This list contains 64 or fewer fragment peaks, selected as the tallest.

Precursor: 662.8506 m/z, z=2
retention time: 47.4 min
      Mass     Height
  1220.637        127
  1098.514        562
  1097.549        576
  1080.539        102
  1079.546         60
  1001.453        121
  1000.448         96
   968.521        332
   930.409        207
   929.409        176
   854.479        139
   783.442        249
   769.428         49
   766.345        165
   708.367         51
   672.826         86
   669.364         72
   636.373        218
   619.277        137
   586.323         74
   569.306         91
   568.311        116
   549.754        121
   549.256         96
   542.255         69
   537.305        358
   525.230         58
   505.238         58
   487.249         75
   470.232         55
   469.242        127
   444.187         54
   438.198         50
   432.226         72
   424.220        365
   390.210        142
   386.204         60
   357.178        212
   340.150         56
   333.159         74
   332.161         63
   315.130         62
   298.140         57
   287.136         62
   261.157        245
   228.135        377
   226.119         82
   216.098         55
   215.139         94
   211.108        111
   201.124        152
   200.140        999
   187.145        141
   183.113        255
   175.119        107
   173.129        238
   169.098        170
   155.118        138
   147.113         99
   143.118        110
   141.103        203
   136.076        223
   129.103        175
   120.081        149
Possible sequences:
#1 NLENAFVLYNK, high
Modifications: none
Chemical formula: C61H93N15O18
Precursor mass error: +3.3 ppm
Cleavages seen: 9 of 10
Taxon: Homo sapiens
Neutral mass: 1323.687 Da
Marked peaks: 120.081 Imm-F, 129.103 y1-H2O, 136.076 Imm-Y, 147.113 y1, 200.140 a2, 211.108 b2-NH3, 228.135 b2, 261.157 y2, 315.130 int. ENA, 333.159 int. NAF, 340.150 b3-NH3, 357.178 b3, 424.220 y3, 432.226 int. NAFV, 525.230 b5-NH3, 537.305 y4, 542.255 b5, 636.373 y5, 783.442 y6, 854.479 y7, 968.521 y8, 1079.546 y9-H2O, 1080.539 y9-NH3

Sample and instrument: The sample analysed here came from Homo sapiens. Method used for fragmentation: HCD.